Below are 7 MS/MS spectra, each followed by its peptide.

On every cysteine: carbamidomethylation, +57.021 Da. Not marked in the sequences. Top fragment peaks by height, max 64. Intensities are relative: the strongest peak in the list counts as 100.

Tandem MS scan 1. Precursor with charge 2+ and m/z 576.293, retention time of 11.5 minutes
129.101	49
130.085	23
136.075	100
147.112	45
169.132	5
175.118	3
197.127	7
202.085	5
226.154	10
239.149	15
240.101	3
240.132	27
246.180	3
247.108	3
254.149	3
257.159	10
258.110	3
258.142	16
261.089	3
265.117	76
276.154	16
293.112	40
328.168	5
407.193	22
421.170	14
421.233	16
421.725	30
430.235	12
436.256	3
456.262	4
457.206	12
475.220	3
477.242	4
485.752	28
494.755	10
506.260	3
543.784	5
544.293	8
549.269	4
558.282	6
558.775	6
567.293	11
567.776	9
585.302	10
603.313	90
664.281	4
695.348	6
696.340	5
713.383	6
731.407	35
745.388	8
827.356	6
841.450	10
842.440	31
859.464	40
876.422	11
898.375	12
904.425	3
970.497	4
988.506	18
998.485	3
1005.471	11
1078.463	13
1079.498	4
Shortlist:
  YEQKPVMEK | high
Bond coverage: 8 of 8
From protein: Vitellogenin-6 (vit-6, P18948)
Position in protein: 1323-1331
Residues the ladder does not order: none
Annotated peaks: [(129.101, "y1-H2O"), (130.085, "y1-NH3"), (136.075, "immonium Y"), (147.112, "y1"), (169.132, "int(PV-CO)"), (197.127, "int(PV)"), (226.154, "int(KP)"), (257.159, "int(QK)"), (258.142, "y2-H2O"), (261.089, "int(ME)"), (265.117, "a2"), (276.154, "y2"), (293.112, "b2"), (328.168, "int(PVM)"), (407.193, "y3"), (421.170, "b3"), (421.233, "y7-H2O 2+"), (421.725, "y7-NH3 2+"), (430.235, "y7 2+"), (456.262, "int(KPVM)"), (457.206, "int(PVME)"), (485.752, "y8-H2O 2+"), (494.755, "y8 2+"), (506.260, "y4"), (549.269, "b4"), (567.776, "prec-NH3 2+"), (585.302, "y5-H2O"), (603.313, "y5"), (731.407, "y6"), (745.388, "b6"), (841.450, "y7-H2O"), (842.440, "y7-NH3"), (859.464, "y7"), (876.422, "b7"), (970.497, "y8-H2O"), (988.506, "y8"), (1005.471, "b8")]

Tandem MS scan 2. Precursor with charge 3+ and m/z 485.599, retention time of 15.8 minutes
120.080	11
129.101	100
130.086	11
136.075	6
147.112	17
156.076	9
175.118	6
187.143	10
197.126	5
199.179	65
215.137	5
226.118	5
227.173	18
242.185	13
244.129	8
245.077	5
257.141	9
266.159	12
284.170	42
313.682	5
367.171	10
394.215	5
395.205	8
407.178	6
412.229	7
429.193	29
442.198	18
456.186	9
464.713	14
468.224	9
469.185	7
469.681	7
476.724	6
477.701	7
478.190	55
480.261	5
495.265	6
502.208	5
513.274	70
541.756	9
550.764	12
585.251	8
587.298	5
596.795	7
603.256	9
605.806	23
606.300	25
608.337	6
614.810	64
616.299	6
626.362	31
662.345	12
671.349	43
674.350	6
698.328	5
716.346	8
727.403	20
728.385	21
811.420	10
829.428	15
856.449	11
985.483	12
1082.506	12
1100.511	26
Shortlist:
  ILKDEETLTQHK | high
Bond coverage: 11 of 11
Residues the ladder does not order: none
Annotated peaks: [(129.101, "y1-H2O"), (130.086, "y1-NH3"), (147.112, "y1"), (187.143, "int(TL-CO)"), (197.126, "int(TL-H2O)"), (199.179, "a2"), (215.137, "int(TL)"), (227.173, "b2"), (242.185, "int(LK)"), (244.129, "int(KD)"), (245.077, "int(DE)"), (257.141, "y4 2+"), (266.159, "y2-H2O"), (284.170, "y2"), (313.682, "y5 2+"), (367.171, "int(TQH)"), (394.215, "y3-H2O"), (395.205, "y3-NH3"), (412.229, "y3"), (495.265, "y4-H2O"), (502.208, "int(KDEE)"), (513.274, "y4"), (541.756, "y9-H2O 2+"), (550.764, "y9 2+"), (605.806, "y10-H2O 2+"), (606.300, "y10-NH3 2+"), (614.810, "y10 2+"), (626.362, "y5"), (662.345, "y11-H2O 2+"), (671.349, "y11 2+"), (727.403, "y6"), (728.385, "b6"), (811.420, "b7-H2O"), (829.428, "b7"), (856.449, "y7"), (985.483, "y8"), (1082.506, "y9-H2O"), (1100.511, "y9")]

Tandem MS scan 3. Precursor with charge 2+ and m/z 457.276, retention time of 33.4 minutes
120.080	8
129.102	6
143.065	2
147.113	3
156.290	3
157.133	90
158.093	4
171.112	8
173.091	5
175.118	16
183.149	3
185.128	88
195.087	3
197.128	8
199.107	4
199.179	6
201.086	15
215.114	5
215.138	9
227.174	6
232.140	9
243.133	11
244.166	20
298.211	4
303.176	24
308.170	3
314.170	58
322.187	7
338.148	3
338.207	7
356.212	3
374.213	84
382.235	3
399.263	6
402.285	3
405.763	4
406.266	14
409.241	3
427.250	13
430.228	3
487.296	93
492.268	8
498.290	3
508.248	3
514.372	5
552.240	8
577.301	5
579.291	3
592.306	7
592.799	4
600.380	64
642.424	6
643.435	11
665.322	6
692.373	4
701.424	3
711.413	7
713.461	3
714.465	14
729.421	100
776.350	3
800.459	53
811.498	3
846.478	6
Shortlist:
  LAELLAAGR | high
Bond coverage: 8 of 8
From protein: Protein NASP homolog 1 (nasp-1, Q17886)
Position in protein: 42-50
Residues the ladder does not order: none
Annotated peaks: [(157.133, "a2"), (158.093, "y1-NH3"), (173.091, "int(AE-CO)"), (175.118, "y1"), (185.128, "b2"), (199.179, "int(LL-CO)"), (201.086, "int(AE)"), (215.114, "y2-NH3"), (215.138, "int(EL-CO)"), (227.174, "int(LL)"), (232.140, "y2"), (243.133, "int(EL)"), (298.211, "int(LLA)"), (303.176, "y3"), (314.170, "b3"), (356.212, "y7-H2O 2+"), (374.213, "y4"), (409.241, "b4-H2O"), (427.250, "b4"), (487.296, "y5"), (600.380, "y6"), (711.413, "y7-H2O"), (729.421, "y7"), (800.459, "y8")]

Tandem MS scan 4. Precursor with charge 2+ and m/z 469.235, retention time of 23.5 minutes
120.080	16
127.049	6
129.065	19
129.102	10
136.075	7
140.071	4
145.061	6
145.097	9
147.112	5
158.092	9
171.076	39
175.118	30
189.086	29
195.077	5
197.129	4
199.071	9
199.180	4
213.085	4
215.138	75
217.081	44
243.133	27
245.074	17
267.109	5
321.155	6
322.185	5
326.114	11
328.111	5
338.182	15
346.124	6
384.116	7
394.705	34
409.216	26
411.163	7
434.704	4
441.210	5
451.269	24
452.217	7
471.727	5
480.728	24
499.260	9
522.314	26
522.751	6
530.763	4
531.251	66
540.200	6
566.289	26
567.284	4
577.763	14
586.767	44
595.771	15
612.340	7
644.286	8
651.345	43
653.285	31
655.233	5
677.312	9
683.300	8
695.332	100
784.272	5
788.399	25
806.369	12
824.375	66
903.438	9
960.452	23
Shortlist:
  LEEDIYR | high
Bond coverage: 6 of 6
From protein: Vacuolar protein sorting-associated protein 11 homolog (vps-11, Q09600)
Position in protein: 629-635
Residues the ladder does not order: none
Annotated peaks: [(136.075, "immonium Y"), (158.092, "y1-NH3"), (175.118, "y1"), (215.138, "a2"), (243.133, "b2"), (321.155, "y2-NH3"), (338.182, "y2"), (451.269, "y3"), (566.289, "y4"), (695.332, "y5"), (806.369, "y6-H2O"), (824.375, "y6")]

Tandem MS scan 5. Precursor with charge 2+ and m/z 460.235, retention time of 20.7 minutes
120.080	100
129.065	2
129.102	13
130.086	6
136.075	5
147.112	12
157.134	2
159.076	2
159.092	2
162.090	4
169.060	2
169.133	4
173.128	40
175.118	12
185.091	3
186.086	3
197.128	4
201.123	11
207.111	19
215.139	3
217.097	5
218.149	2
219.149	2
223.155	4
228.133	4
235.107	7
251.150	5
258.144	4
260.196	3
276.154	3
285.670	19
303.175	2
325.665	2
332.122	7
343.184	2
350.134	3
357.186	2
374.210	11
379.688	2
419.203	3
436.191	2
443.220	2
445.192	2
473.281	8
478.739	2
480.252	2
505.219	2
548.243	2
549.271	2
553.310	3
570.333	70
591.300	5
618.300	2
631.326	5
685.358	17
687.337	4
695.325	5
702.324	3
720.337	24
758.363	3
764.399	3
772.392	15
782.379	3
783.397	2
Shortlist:
  FSDPVAQR | high
Bond coverage: 7 of 7
From protein: Heat shock protein 110 (hsp-110, Q05036)
Position in protein: 75-82
Residues the ladder does not order: none
Annotated peaks: [(120.080, "immonium F"), (169.133, "int(PV-CO)"), (175.118, "y1"), (197.128, "int(PV)"), (207.111, "a2"), (217.097, "b2-H2O"), (235.107, "b2"), (285.670, "y5 2+"), (303.175, "y2"), (332.122, "b3-H2O"), (343.184, "y6 2+"), (350.134, "b3"), (357.186, "y3-NH3"), (374.210, "y3"), (473.281, "y4"), (553.310, "y5-NH3"), (570.333, "y5"), (685.358, "y6"), (772.392, "y7")]

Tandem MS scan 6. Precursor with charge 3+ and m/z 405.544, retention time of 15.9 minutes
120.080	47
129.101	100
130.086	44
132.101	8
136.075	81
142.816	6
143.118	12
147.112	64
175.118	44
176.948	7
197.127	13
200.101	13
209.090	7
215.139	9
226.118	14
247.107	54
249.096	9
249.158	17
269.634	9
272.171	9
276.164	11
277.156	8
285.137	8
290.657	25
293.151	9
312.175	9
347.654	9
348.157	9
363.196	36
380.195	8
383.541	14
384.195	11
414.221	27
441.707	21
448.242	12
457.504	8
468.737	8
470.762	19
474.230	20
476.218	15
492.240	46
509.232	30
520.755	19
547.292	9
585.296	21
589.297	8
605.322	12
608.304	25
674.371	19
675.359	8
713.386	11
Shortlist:
  [-17.0265]-QYLNKHDSVK | high
Bond coverage: 7 of 9
From protein: COP9/Signalosome and eIF3 complex-shared subunit 1 (cif-1, Q94261)
Position in protein: 24-33
Residues the ladder does not order: Q1-Y2, S8-V9
Annotated peaks: [(129.101, "y1-H2O"), (130.086, "y1-NH3"), (136.075, "immonium Y"), (147.112, "y1"), (247.107, "a2"), (293.151, "y5 2+"), (384.195, "b6 2+"), (414.221, "y7 2+"), (441.707, "b7 2+"), (448.242, "y4"), (470.762, "y8 2+"), (476.218, "b8-H2O 2+"), (585.296, "y5"), (713.386, "y6")]

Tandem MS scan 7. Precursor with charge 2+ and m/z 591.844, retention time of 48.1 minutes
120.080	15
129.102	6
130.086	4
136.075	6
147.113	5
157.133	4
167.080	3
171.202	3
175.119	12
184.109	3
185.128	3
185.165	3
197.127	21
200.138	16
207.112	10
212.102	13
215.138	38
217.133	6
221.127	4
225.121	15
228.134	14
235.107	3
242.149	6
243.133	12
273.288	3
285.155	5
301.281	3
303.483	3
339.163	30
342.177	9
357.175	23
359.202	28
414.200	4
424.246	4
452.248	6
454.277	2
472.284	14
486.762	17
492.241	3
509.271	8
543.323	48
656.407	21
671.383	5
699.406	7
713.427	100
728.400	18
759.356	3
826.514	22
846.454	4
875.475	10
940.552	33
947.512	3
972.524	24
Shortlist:
  EINLGLALPSR | high
Bond coverage: 8 of 10
From protein: Uncharacterized protein (C08F8.3, S6FN37)
Position in protein: 280-290
Residues the ladder does not order: E1-I2, P9-S10
Annotated peaks: [(157.133, "int(LA-CO)"), (175.119, "y1"), (185.128, "int(LA)"), (200.138, "int(IN-CO)"), (215.138, "a2"), (225.121, "b2-H2O"), (228.134, "int(IN)"), (242.149, "int(GLA)"), (243.133, "b2"), (285.155, "int(NLG)"), (339.163, "b3-H2O"), (342.177, "y3-NH3"), (357.175, "b3"), (359.202, "y3"), (452.248, "b4-H2O"), (454.277, "y4-H2O"), (472.284, "y4"), (509.271, "b5-H2O"), (543.323, "y5"), (656.407, "y6"), (713.427, "y7"), (826.514, "y8"), (940.552, "y9")]

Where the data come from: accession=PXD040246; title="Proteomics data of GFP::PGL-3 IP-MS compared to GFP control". Sample organism: Caenorhabditis elegans. The digest was prepared with trypsin. Peptides were fragmented with HCD and the spectra were recorded on Orbitrap Exploris 480.